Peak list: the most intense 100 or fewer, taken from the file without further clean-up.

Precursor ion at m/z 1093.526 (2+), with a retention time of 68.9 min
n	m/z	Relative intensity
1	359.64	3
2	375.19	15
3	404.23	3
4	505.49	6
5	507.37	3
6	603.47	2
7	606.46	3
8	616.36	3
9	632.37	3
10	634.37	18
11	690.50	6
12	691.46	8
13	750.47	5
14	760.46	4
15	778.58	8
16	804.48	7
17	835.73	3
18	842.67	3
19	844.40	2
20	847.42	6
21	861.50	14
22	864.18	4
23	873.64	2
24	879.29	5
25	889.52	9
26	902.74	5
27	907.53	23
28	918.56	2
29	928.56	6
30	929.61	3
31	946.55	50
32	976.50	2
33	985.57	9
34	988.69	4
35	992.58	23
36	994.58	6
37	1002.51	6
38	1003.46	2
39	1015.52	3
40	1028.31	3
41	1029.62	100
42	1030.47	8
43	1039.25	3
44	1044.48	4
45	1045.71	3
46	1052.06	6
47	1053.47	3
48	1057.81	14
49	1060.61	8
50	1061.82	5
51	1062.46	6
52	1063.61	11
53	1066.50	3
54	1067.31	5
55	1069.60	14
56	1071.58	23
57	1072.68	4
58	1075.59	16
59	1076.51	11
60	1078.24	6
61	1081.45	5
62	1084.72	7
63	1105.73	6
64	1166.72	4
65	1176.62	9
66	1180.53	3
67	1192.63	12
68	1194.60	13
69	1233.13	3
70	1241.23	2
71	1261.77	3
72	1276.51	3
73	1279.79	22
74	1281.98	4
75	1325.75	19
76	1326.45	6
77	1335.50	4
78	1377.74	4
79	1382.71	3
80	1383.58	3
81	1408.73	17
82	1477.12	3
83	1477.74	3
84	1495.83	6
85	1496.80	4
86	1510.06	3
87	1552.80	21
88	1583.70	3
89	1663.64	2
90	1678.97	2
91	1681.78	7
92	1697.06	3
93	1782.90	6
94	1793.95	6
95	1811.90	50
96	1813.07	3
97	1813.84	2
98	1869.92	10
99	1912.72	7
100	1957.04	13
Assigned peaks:
375.19 y3
404.23 b2
505.49 b3
603.47 y5
606.46 a4
616.36 b4-H2O
634.37 b4
690.50 y6
691.46 b5
750.47 a6
760.46 b6-H2O
778.58 b6
804.48 y7
844.40 y8-NH3
861.50 y8
889.52 b7-H2O
907.53 b7
976.50 b8-H2O
992.58 y9
994.58 b8
1063.61 b9-H2O
1081.45 b9
1084.72 precursor-H2O(2+)
1105.73 y10
1176.62 b10-H2O
1192.63 y11
1194.60 b10
1261.77 y12-H2O
1279.79 y12
1325.75 b11
1382.71 b12
1383.58 b12 13C
1408.73 y13
1477.74 y14-H2O
1495.83 y14
1552.80 y15
1583.70 b14
1678.97 b15-H2O
1681.78 y16
1782.90 y17
1793.95 b16-H2O
1811.90 b16
1813.07 b16 13C
1869.92 y18
Assignment: [+229.1629]-SSTEGSESSIMGNSIDTVR
Confidence: near certain
Not ruled out: none
PTMs: a TMT 6/10/11-plex tag on the N-terminus | Elemental formula: C84[13C]4H149N24[15N]O37S | Theoretical neutral mass: 2185.0371 Da | Bonds covered: 15 of 18 | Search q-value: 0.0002 | Species: Homo sapiens

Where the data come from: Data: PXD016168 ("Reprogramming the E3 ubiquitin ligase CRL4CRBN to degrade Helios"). This one is from Homo sapiens. The protease here was trypsin. Instrument and fragmentation method: Orbitrap Fusion Lumos, CID. The fragment scans are low resolution (about ±0.5 m/z).